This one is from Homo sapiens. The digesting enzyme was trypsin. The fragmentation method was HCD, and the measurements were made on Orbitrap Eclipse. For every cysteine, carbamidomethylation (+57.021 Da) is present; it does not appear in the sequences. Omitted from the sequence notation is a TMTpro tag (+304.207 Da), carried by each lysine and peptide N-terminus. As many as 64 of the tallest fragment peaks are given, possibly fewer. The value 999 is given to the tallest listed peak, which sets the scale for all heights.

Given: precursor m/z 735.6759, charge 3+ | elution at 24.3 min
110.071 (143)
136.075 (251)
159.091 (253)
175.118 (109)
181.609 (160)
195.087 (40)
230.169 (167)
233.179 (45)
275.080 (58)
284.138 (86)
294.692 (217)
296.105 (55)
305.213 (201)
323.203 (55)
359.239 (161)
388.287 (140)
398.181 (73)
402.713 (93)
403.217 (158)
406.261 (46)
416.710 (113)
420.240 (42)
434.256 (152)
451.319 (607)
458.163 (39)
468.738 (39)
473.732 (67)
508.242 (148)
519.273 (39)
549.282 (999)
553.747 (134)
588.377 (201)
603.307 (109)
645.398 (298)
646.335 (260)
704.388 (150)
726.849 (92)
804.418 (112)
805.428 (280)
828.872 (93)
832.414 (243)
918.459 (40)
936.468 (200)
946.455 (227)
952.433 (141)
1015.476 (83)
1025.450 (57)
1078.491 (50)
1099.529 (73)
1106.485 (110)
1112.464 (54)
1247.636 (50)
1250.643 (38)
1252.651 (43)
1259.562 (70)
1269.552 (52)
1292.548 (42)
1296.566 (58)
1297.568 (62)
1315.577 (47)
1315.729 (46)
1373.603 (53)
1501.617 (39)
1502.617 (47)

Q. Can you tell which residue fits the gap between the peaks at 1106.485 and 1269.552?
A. gap=163.067; residue=tyrosine (Y); residue mass=163.063

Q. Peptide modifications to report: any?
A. No, nothing to report.

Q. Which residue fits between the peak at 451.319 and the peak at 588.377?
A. The peaks are 137.058 apart, matching histidine (H) with residue mass 137.059.

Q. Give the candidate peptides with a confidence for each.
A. EDPWNCYMCGHK
ID confidence: 99%
Alternatives: none

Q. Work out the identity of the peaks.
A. {"451.319": "y1", "588.377": "y2", "294.692": "y2^2", "645.398": "y3", "323.203": "y3^2", "805.428": "y4", "403.217": "y4^2", "936.468": "y5", "468.738": "y5^2", "1099.529": "y6", "1259.562": "y7", "1373.603": "y8", "828.872": "y10^2", "434.256": "b1", "549.282": "b2", "646.335": "b3", "832.414": "b4", "946.455": "b5", "1106.485": "b6", "1269.552": "b7", "406.261": "a1", "804.418": "a4", "918.459": "a5", "1078.491": "a6", "195.087": "GH internal", "275.080": "NC internal", "284.138": "PW internal", "398.181": "PWN internal", "110.071": "immonium H", "136.075": "immonium Y", "159.091": "immonium W", "305.213": "cleaved tag"}

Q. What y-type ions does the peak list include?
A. y1, y2, y3, y4, y5, y6, y7, y8 and y10.

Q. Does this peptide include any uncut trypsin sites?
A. It has none.